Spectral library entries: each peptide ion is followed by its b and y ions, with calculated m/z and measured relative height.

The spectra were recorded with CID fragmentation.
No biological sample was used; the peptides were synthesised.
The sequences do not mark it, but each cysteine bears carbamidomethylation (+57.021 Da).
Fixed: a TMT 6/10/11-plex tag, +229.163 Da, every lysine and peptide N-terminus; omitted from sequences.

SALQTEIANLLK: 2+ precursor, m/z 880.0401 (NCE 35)
317.2022 220 b1
376.2757 919 y1
388.2393 430 b2
489.3598 569 y2
501.3234 679 b3
602.4438 360 y3
629.3820 899 b4
686.4241 80 y10²⁺
716.4868 589 y4
730.4297 310 b5
787.5239 989 y5
859.4723 999 b6
900.6080 679 y6
972.5563 729 b7
1029.6505 430 y7
1043.5934 500 b8
1130.6982 809 y8
1157.6364 410 b9
1258.7568 500 y9
1270.7205 539 b10
1371.8409 250 y10
1383.8044 569 b11
1442.8781 210 y11

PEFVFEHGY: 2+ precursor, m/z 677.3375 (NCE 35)
239.1026 20 y2
376.1616 220 y3
456.2656 80 b2
505.2041 40 y4
514.2296 20 y8²⁺
558.2898 669 b7²⁺
586.8005 999 b8²⁺
603.3340 80 b3
652.2725 60 y5
702.4024 200 b4
751.3409 10 y6
849.4708 210 b5
898.4094 30 y7
978.5134 759 b6
1115.5723 20 b7

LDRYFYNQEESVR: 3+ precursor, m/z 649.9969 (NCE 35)
274.1874 20 y2
307.6948 90 b3²⁺
343.2543 60 b1
361.2194 230 y3
389.2265 40 b4²⁺
458.2812 250 b2
462.7607 70 b5²⁺
490.2620 280 y4
544.2924 50 b6²⁺
586.2725 10 y9²⁺
601.3138 270 b7²⁺
614.3823 40 b3
619.3046 170 y5
665.3431 270 b8²⁺
729.8644 440 b9²⁺
745.8548 250 y11²⁺
747.3632 150 y6
777.4457 20 b4
794.3857 999 b10²⁺
803.3682 110 y12²⁺
837.9017 679 b11²⁺
861.4061 210 y7
887.4359 190 b12²⁺
924.5141 30 b5
1024.4694 100 y8
1087.5774 30 b6
1171.5378 40 y9
1201.6204 20 b7
1334.6012 50 y10

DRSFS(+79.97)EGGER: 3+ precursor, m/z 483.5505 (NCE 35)
175.1190 609 y1
181.0951 10 y3²⁺
209.6059 20 y4²⁺
251.1528 240 b2²⁺
274.1272 20 y5²⁺
294.6688 250 b3²⁺
304.1616 90 y2
345.1971 220 b1
357.6263 40 y6²⁺
361.1830 110 y3
368.2030 390 b4²⁺
418.2045 779 y4
431.1606 180 y7²⁺
474.6766 839 y8²⁺
501.2982 60 b2
516.2234 170 b6²⁺
544.7342 120 b7²⁺
547.2471 879 y5
552.7271 140 y9²⁺
573.2449 150 b8²⁺
588.3303 90 b3
637.7662 999 b9²⁺
714.2454 70 y6
735.3987 20 b4
861.3138 20 y7
948.3459 10 y8

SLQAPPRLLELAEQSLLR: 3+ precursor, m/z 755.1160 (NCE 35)
288.2030 40 y2
317.2022 140 b1
401.2871 40 y3
430.2863 140 b2
488.3191 90 y4
490.2979 350 b7²⁺
529.7957 30 y9²⁺
546.8400 70 b8²⁺
558.3448 509 b3
586.3377 40 y10²⁺
603.3820 150 b9²⁺
616.3777 599 y5
629.3820 869 b4
642.8797 50 y11²⁺
667.9033 939 b10²⁺
720.9303 20 y12²⁺
724.4454 490 b11²⁺
726.4348 160 b5
745.4203 280 y6
759.9639 380 b12²⁺
769.4567 50 y13²⁺
816.4574 380 y7
817.9830 460 y14²⁺
823.4875 20 b6
824.4852 999 b13²⁺
853.5016 330 y15²⁺
888.5145 410 b14²⁺
917.5309 210 y16²⁺
929.5414 579 y8
932.0305 739 b15²⁺
974.0729 539 y17²⁺
979.5886 400 b7
988.5725 170 b16²⁺
1045.1146 310 b17²⁺
1058.5841 290 y9
1092.6727 10 b8
1171.6681 140 y10
1205.7567 10 b9
1284.7522 210 y11
1334.7993 20 b10
1447.8834 20 b11
1518.9205 10 b12

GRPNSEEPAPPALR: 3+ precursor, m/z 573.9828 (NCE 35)
175.1190 97 y1
222.1500 21 b2²⁺
228.6501 11 y4²⁺
270.6764 21 b3²⁺
277.1765 140 y5²⁺
287.1917 21 b1
288.2030 21 y2
327.6979 21 b4²⁺
359.2401 32 y3
361.2214 64 y7²⁺
371.2139 43 b5²⁺
435.7352 398 b6²⁺
443.2928 43 b2
456.2929 97 y4
490.2640 43 y9²⁺
500.2565 999 b7²⁺
533.7800 54 y10²⁺
540.3455 129 b3
548.7828 440 b8²⁺
553.3456 967 y5
584.3014 494 b9²⁺
590.8015 32 y11²⁺
624.3828 107 y6
632.8278 183 b10²⁺
639.3279 54 y12²⁺
681.3542 107 b11²⁺
716.8727 376 b12²⁺
717.3784 440 y13²⁺
721.4355 956 y7
741.4205 21 b5
773.4148 269 b13²⁺
850.4781 161 y8
870.4631 21 b6
979.5208 21 y9
999.5057 75 b7
1066.5527 11 y10
1167.5956 64 b9
1277.6484 21 y12

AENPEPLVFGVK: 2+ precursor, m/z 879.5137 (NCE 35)
301.2073 130 b1
376.2757 350 y1
430.2499 460 b2
475.3441 80 y2
494.8233 20 y7²⁺
532.3656 410 y3
544.2928 769 b3
641.3456 70 b4
679.4340 639 y4
770.3882 779 b5
778.5024 210 y5
867.4410 20 b6
891.5865 20 y6
980.5250 220 b7
988.6393 979 y7
1079.5934 380 b8
1117.6819 80 y8
1214.7346 999 y9
1226.6619 270 b9
1283.6833 110 b10
1328.7776 360 y10
1382.7517 240 b11
1457.8202 120 y11

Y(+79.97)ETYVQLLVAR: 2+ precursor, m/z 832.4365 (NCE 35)
246.1561 90 y2
286.2000 20 y5²⁺
345.2245 250 y3
458.3085 360 y4
473.1999 330 b1
531.8190 20 y9²⁺
571.3926 480 y5
602.2424 500 b2
699.4512 849 y6
703.2902 240 b3
798.5196 659 y7
866.3535 899 b4
961.5829 559 y8
965.4219 999 b5
1062.6306 809 y9
1093.4805 949 b6
1191.6732 619 y10
1206.5646 599 b7
1319.6486 559 b8
1418.7170 380 b9
1489.7542 350 b10

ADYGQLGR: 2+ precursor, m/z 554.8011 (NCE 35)
175.1190 40 y1
232.1404 10 y2
301.2073 80 b1
345.2245 30 y3
416.2343 919 b2
530.3045 60 y5
579.2976 70 b3
636.3190 70 b4
693.3679 999 y6
764.3776 310 b5
808.3948 110 y7
877.4617 170 b6
934.4832 150 b7

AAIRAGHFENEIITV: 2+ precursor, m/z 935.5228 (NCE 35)
301.2073 10 b1
372.2444 10 b2
445.3021 10 y4
485.3285 10 b3
527.3114 20 b8²⁺
591.8327 80 b9²⁺
641.4296 30 b4
648.8541 70 b10²⁺
712.4667 30 b5
713.3754 919 b11²⁺
769.9175 999 b12²⁺
817.4302 80 y7
826.4595 859 b13²⁺
876.9833 130 b14²⁺
906.5471 40 b7
1053.6155 50 b8
1182.6581 30 b9
1385.7172 10 y12
1425.7437 20 b11
1538.8276 10 b12
1569.8384 10 y14